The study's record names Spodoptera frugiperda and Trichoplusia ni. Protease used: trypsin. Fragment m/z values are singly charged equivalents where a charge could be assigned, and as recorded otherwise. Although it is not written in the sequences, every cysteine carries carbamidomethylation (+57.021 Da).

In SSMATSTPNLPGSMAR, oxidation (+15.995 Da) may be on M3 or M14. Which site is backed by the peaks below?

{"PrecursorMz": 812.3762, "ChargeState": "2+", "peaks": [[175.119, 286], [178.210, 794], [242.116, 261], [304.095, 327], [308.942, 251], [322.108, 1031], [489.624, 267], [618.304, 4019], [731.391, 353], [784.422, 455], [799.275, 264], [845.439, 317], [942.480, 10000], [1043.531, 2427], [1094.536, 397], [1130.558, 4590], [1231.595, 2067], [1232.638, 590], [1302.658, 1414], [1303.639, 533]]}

y6 at 618.304, y9 at 942.480 and y11 at 1130.558: consistent with M3, not with M14. The site is M3, that is, SSM(ox)ATSTPNLPGSMAR.

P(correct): 99%
Interpreted peaks:
y9 942.480
y11 1130.558
y6 618.304
y10 1043.531
y12 1231.595
y13 1302.658
b3 322.108
y7 731.391
b3-18 304.095
y8 845.439
y1 175.119
int PGS 242.116